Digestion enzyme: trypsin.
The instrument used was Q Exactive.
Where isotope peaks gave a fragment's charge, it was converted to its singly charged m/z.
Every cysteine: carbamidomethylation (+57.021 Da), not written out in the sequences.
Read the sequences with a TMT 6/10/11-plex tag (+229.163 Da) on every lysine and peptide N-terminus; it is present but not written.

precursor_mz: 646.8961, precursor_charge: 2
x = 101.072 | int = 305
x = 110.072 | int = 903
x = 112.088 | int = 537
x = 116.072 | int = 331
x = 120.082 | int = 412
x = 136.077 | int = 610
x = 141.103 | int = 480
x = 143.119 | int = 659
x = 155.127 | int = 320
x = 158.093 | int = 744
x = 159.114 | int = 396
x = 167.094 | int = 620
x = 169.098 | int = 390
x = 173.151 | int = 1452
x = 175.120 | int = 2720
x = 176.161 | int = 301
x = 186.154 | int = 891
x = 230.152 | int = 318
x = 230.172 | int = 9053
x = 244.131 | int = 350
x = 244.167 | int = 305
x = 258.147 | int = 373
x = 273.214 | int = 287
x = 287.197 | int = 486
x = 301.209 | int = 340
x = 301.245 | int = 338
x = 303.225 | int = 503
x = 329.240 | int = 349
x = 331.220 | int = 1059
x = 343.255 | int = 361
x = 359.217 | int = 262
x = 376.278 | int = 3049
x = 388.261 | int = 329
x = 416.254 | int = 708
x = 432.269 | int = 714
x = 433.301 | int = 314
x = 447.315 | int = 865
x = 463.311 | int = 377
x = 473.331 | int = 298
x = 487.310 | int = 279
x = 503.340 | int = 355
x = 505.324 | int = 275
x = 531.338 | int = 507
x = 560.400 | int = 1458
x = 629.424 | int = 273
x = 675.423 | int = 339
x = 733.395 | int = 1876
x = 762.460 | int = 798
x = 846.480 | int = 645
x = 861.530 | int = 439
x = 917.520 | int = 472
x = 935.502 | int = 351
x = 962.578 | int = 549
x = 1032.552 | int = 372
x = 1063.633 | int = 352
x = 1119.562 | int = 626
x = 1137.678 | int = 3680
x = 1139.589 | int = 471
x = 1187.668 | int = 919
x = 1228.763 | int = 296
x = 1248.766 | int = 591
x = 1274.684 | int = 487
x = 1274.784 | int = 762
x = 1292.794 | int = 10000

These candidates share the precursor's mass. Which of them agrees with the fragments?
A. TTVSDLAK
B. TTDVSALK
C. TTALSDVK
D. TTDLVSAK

Answer: A
Matches (b and y ions) = 13 for A, 8 for B, 6 for C and 8 for D.

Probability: 99%
Peak annotations:
* 376.278 = y1 +K
* 447.315 = y2 +A
* 560.400 = y3 +L
* 675.423 = y4 +D
* 762.460 = y5 +S
* 861.530 = y6 +V
* 962.578 = y7 +T
* 331.220 = b1 +T
* 432.269 = b2 +T
* 531.338 = b3 +V
* 733.395 = b5 +SD
* 846.480 = b6 +L
* 917.520 = b7 +A
* 303.225 = a1
* 503.340 = a3
* 1292.794 = parent
* 230.172 = whole tag